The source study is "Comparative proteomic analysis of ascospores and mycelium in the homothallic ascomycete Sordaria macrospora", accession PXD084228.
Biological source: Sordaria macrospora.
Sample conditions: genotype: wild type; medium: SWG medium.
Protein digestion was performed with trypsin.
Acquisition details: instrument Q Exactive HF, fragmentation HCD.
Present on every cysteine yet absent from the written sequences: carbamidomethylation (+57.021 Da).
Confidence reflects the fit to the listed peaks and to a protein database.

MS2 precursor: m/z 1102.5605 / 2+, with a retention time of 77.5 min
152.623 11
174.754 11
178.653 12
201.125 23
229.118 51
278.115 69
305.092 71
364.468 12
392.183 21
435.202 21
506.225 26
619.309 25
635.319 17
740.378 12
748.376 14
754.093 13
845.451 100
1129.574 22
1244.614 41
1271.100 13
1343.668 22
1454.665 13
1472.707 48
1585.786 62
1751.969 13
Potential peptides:
  DLYNILEVDFHPLSICQK, probability 99%
PTMs: only the fixed ones
Monoisotopic mass: 2203.0983 Da
Explained intensity: 74%
Precursor neutral mass: 2203.106 Da
Residues the ladder does not order: D1-L2, F10-H11, P12-L13, S14-I15, C16-K18
Assignments: y3 = 435.202; y5 = 635.319; y7 = 845.451; y9 = 1129.574; y10 = 1244.614; y11 = 1343.668; y12 = 1472.707; y13 = 1585.786; b2 = 229.118; b3 = 392.183; b4 = 506.225; b5 = 619.309; a2 = 201.125; internal-YN = 278.115